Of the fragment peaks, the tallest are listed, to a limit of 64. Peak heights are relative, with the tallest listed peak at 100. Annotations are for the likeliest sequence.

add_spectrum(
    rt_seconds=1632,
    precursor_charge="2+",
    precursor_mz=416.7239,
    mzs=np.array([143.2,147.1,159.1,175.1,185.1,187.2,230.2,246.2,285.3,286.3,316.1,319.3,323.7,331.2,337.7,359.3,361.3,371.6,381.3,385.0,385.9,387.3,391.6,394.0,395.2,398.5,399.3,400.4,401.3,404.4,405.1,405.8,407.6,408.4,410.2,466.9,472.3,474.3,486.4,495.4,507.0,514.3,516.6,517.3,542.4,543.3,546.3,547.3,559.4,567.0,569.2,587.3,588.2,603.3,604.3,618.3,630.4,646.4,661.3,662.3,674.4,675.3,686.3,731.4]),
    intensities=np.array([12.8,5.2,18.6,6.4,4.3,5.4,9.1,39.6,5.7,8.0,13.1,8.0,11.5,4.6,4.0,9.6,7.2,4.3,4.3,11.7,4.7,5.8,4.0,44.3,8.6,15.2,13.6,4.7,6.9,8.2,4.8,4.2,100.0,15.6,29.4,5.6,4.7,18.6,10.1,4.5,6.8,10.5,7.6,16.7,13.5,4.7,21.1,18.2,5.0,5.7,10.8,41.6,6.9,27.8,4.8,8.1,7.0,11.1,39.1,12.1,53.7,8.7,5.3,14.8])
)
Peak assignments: 147.1: y1 +K; 246.2: y2 +V; 361.3: y3 +D; 474.3: y4 +L; 603.3: y5 +E; 674.4: y6 +A; 337.7: y6 2+; 731.4: y7 +G; 159.1: b2 +TG; 230.2: b3 +A; 359.3: b4 +E; 472.3: b5 +L; 587.3: b6 +D; 686.3: b7 +V; 569.2: b6-H2O; 331.2: a4; 407.6: parent-H2O 2+; 588.2: b6 iso1; 604.3: y5 iso1; 675.3: y6 iso1
Proposed sequence: TGAELDVK
Match probability: 0.99
Alternatives: -
Formula: C35H61N9O14 | Calculated mass: 831.4338 Da | Intensity explained: 46% | Protein: Mitochondrial import inner membrane translocase subunit Tim21 (CGI_10003269, K1Q484) | Order not shown by the fragments: none

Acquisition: The sample derives from Magallana gigas. Sample details: material: gill mitochondria; extract: phosphoprotein-enriched mitochondrial proteins. The digestion used trypsin. The method of fragmentation was CID. Expect fragment mass errors of up to 0.5 m/z.